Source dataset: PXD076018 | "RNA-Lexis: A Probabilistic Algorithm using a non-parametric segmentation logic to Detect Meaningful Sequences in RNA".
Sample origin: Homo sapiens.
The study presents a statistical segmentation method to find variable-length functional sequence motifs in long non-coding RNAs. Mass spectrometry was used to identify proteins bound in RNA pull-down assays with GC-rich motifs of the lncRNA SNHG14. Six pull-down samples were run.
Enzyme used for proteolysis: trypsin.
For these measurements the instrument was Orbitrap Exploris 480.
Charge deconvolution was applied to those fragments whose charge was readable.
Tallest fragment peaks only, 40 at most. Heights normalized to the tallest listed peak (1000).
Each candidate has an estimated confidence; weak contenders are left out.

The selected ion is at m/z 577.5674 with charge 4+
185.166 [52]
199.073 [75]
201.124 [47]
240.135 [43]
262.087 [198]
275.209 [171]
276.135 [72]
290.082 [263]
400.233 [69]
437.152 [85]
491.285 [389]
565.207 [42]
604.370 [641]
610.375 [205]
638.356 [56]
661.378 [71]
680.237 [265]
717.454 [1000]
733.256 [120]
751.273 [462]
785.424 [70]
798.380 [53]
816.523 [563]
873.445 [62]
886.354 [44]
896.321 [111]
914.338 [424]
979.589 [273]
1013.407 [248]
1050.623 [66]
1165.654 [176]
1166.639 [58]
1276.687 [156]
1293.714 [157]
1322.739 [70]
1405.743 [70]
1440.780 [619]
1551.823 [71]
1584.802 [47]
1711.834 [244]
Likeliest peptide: VNKDSLTDLYVQHAIPLPQR
Certainty: probable
Modified residues: none; Elemental formula: C103H167N29O31; Theoretical neutral mass: 2306.2383 Da; Precursor error: +1.0 ppm; Bonds covered: 5 of 19; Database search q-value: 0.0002; Organism: Homo sapiens
Matched peaks:
185.166 [52] <?>
199.073 [75] <?>
201.124 [47] <?>
240.135 [43] <?>
262.087 [198] <?>
275.209 [171] <?>
276.135 [72] <?>
290.082 [263] <?>
400.233 [69] <y3>
437.152 [85] <?>
491.285 [389] <?>
565.207 [42] <?>
604.370 [641] <?>
610.375 [205] <y5>
638.356 [56] <?>
661.378 [71] <y11^2+>
680.237 [265] <?>
717.454 [1000] <?>
733.256 [120] <?>
751.273 [462] <?>
785.424 [70] <?>
798.380 [53] <?>
816.523 [563] <?>
873.445 [62] <b8>
886.354 [44] <?>
896.321 [111] <?>
914.338 [424] <?>
979.589 [273] <?>
1013.407 [248] <?>
1050.623 [66] <?>
1165.654 [176] <?>
1166.639 [58] <?>
1276.687 [156] <?>
1293.714 [157] <?>
1322.739 [70] <?>
1405.743 [70] <?>
1440.780 [619] <?>
1551.823 [71] <?>
1584.802 [47] <b14>
1711.834 [244] <?>